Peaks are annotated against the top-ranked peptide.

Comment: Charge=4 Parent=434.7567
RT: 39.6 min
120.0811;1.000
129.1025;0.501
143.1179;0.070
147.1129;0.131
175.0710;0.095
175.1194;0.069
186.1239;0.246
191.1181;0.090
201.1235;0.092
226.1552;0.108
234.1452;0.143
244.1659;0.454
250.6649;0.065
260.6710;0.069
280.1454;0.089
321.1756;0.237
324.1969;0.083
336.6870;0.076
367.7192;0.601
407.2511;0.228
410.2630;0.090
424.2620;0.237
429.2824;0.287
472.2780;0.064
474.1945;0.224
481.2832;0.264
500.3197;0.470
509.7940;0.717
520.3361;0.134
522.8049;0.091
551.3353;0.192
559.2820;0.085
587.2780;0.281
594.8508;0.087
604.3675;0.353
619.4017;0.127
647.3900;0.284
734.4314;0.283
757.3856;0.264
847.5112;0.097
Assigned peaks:
  147.11 y1 +K
  244.17 y2 +P
  429.28 y4 +GK
  500.32 y5 +A
  250.66 y5^2+
  647.39 y6 +F
  324.20 y6^2+
  407.25 b3 +RLH
  520.34 b4 +L
  260.67 b4^2+
  619.40 b5 +V
  734.43 b6 +D
  367.72 b6^2+
  847.51 b7 +L
  424.26 b7^2+
  481.28 b8^2+ +N
  509.79 b9^2+ +G
  129.10 y1-18
  226.16 y2-18
  472.28 b8-18^2+
  186.12 int GK
  120.08 immonium F
Top hit: RLHLVDLNGAFAGKPK (99%)
Chemical formula: C79H130N24O20
Theoretical neutral mass: 1734.9893 Da
Precursor error: +4.8 ppm
Intensity explained: 71%
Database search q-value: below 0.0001
Apparently also in the isolation window: DSDRILGILSSK (3+, m/z 435.25): y2 234.15, y3 321.18, b4 474.19, b5 587.28, y6 604.37, b7 757.39

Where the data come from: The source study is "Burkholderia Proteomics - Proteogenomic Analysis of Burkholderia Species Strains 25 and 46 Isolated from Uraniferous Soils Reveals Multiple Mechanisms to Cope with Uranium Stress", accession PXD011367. The biological source of the sample is Burkholderia sp. H5.7(2011). Sample details: strain: SRS-46; genome: SAMN08567954; material: cells; treatment: untreated (no uranium); dose: 0 µM uranium; time: 1 day; medium: 4 M medium with 0.04% yeast extract. Proteins were digested with trypsin. Spectrometer: Q Exactive.